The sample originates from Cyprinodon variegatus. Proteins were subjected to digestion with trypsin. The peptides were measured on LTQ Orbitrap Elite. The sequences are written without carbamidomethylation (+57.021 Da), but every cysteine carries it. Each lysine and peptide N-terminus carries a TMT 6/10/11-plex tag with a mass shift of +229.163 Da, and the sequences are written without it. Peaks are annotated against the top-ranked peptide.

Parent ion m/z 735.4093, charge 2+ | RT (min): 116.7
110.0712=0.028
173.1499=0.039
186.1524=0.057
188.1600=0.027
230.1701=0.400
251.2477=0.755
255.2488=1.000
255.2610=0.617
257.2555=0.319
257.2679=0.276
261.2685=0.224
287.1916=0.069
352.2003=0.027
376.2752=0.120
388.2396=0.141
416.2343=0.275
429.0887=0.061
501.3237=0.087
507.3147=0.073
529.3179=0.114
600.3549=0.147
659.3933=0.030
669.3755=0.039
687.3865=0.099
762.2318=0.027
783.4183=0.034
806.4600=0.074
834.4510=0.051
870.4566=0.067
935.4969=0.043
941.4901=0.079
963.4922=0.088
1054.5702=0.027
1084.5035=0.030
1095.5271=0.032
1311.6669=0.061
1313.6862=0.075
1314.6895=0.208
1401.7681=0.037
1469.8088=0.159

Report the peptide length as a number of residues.
Peptide length = 9 residues.

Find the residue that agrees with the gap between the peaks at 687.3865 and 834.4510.
gap=147.0645; residue=phenylalanine (F); residue mass=147.0684

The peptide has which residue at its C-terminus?
It is lysine (K).

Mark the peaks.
{"230.1701": "whole tag", "287.1916": "b1", "376.2752": "y1", "388.2396": "a2", "416.2343": "b2", "501.3237": "a3", "507.3147": "y2", "529.3179": "b3", "600.3549": "b4", "659.3933": "a5", "669.3755": "b5-H2O", "687.3865": "b5", "783.4183": "y4", "806.4600": "a6", "834.4510": "b6", "870.4566": "y5", "935.4969": "a7", "941.4901": "y6", "963.4922": "b7", "1054.5702": "y7", "1469.8088": "parent"}

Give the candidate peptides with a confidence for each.
GELASFEMK
Estimated probability: 0.99

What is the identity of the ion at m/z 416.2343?
Peak m/z 416.2343 -> b2: the first 2 residues (GE), charge 1+.

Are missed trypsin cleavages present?
Zero.

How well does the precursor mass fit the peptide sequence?
The theoretical value, m/z 735.4073, yields a relative error of +2.7 ppm.

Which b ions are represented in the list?
b1, b2, b3, b4, b5, b6 and b7.